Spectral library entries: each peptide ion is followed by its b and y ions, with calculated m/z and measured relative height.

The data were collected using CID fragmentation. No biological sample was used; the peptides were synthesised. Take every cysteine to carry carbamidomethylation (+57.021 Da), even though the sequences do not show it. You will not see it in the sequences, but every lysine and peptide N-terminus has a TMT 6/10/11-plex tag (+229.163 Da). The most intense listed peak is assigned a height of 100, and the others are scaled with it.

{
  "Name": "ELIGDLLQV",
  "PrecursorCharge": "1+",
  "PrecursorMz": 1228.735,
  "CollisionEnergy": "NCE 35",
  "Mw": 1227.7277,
  "m_z": [359.229,472.313,585.381,642.402,757.429,870.513,983.597,1111.656],
  "relInt": [4,13,22,7,100,61,84,79],
  "annotation": ["y3","y4","b3","b4","b5","b6","b7","b8"]
}

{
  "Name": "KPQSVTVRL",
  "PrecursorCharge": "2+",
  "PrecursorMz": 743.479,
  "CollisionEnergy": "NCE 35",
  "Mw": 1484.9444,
  "m_z": [450.269,488.319,499.824,550.347,587.388,599.882,674.420,677.932,812.539,899.531,998.640,1099.688,1198.756],
  "relInt": [7,3,10,20,77,13,3,30,3,100,7,7,7],
  "annotation": ["y8++","y4","b5++","b6++","y5","b7++","y6","b8++","b3","y8","b5","b6","b7"]
}

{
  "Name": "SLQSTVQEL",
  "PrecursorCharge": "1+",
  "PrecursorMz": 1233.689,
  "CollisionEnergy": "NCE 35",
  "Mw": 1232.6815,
  "m_z": [430.286,558.345,645.377,746.425,845.493,917.494,973.552,1102.594],
  "relInt": [7,20,16,41,54,1,66,100],
  "annotation": ["b2","b3","b4","b5","b6","y8","b7","b8"]
}

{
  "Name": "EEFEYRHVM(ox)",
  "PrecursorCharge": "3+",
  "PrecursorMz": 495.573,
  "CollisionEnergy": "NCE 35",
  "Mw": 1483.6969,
  "m_z": [166.053,201.594,265.122,359.213,361.176,402.181,425.697,488.255,542.269,558.282,563.753,610.799,635.324,660.333,721.345,764.366,850.388],
  "relInt": [13,3,13,3,50,4,3,15,18,3,1,87,9,100,7,34,1],
  "annotation": ["y1","y3++","y2","b1","y5++","y3","y6++","b2","b6++","y4","y8++","b7++","b3","b8++","y5","b4","y6"]
}